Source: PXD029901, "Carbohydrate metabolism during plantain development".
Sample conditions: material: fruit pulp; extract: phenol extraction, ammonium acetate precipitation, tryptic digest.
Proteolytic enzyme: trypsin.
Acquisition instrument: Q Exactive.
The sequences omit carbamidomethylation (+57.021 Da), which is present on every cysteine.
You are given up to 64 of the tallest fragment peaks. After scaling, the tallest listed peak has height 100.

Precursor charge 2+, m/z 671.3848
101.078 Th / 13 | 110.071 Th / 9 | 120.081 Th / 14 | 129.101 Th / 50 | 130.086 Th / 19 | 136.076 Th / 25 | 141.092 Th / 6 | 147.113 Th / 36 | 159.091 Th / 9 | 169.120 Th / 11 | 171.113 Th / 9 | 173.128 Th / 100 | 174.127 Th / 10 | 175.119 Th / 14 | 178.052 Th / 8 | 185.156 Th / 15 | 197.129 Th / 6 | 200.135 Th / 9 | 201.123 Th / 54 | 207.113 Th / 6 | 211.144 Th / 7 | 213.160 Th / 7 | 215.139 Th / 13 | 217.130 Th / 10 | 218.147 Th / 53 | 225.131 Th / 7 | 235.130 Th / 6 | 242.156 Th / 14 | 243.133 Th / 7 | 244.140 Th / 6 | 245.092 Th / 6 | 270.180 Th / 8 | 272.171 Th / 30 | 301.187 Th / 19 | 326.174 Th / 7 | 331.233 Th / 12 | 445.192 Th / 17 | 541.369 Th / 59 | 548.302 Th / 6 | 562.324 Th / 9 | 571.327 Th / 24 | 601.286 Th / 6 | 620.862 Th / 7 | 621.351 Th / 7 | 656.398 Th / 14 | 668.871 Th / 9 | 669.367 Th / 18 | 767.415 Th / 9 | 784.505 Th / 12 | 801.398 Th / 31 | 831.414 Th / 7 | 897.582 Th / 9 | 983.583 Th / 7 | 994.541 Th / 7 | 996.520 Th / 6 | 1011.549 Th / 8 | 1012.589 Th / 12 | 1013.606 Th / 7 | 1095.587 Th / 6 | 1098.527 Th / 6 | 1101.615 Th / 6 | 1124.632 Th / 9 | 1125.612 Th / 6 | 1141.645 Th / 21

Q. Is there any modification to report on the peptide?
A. No modifications to list.

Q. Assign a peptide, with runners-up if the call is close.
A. TVEDLKDPLIAK
Estimated probability: 99%

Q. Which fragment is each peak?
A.
y1 147.113
y2 218.147
y3 331.233
y5 541.369
y6 656.398
y8 897.582
y9 1012.589
y10 1141.645
y10^2 571.327
y11^2 620.862
b2 201.123
b4 445.192
b7 801.398
b9 1011.549
b10 1124.632
y1-H2O 129.101
y1-NH3 130.086
y10-H2O^2 562.324
a2 173.128
internal PL 211.144

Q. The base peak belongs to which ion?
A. The annotation at m/z 173.128 is a2, which stands for the first 2 residues (TV), charge 1+, minus CO.

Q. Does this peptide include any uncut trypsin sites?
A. 1 missed, following K6.

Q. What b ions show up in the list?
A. b2, b4, b7, b9 and b10.